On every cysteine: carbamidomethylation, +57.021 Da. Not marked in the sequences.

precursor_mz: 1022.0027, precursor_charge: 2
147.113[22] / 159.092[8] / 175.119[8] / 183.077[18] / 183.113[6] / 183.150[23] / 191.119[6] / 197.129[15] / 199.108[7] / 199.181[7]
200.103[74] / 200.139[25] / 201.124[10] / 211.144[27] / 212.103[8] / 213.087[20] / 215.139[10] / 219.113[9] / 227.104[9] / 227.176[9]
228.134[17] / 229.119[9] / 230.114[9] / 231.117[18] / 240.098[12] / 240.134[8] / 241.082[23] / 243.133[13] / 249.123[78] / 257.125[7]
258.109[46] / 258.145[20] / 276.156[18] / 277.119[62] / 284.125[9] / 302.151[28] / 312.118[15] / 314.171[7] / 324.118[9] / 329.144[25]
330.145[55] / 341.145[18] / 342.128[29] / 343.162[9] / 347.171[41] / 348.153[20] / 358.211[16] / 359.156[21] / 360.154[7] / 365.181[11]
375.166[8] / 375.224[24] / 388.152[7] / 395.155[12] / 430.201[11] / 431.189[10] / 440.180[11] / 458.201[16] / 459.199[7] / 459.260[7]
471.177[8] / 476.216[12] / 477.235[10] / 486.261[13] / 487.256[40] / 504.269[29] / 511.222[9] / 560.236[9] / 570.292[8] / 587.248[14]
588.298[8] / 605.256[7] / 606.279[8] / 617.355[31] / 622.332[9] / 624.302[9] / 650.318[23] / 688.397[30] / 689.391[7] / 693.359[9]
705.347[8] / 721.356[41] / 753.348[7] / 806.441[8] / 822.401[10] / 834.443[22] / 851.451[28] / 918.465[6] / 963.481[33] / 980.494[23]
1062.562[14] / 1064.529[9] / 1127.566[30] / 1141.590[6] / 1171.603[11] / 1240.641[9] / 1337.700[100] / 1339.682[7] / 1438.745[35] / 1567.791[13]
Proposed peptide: EFAQETPLFEYALEVEK
Conf.: 99%
PTMs: none
Chemical formula: C95H139N19O31
Calculated monoisotopic mass: 2041.9884 Da
Share of listed intensity explained: 65%
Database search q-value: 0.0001
Species: Caenorhabditis elegans
Precursor neutral mass: 2041.991 Da
Order taken from the database: E1-F2, Y11-A12
Ion assignments: 147.11 = y1, 183.15 = internal PL-CO, 191.12 = internal FA-CO, 199.11 = internal TP, 200.10 = internal AQ, 201.12 = internal EV-CO, 211.14 = internal PL, 215.14 = internal LE-CO, 219.11 = internal FA, 229.12 = internal EV, 230.11 = internal QE-CO, 240.10 = internal QE-H2O, 243.13 = internal LE, 249.12 = a2, 258.11 = internal QE, 258.15 = y2-H2O, 276.16 = y2, 277.12 = b2, 314.17 = internal ALE, 329.14 = internal AQE, 330.15 = b3-H2O, 341.15 = internal QET-H2O, 347.17 = internal FAQ, 348.15 = b3, 358.21 = internal PLF, 359.16 = internal QET, 375.22 = y3, 440.18 = internal FEY, 458.20 = b4-H2O, 459.26 = internal TPLF, 476.22 = b4, 477.24 = internal EYAL, 486.26 = y4-H2O, 487.26 = internal PLFE, 504.27 = y4, 511.22 = internal FEYA, 587.25 = b5-H2O, 605.26 = b5, 617.36 = y5, 650.32 = internal PLFEY, 721.36 = internal PLFEYA, 851.45 = y7, 980.49 = y8, 1127.57 = y9, 1240.64 = y10, 1337.70 = y11, 1438.75 = y12, 1567.79 = y13

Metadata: The study covers Caenorhabditis elegans and Homo sapiens. Digestion: trypsin. How were the spectra acquired? On Q Exactive HF, using HCD.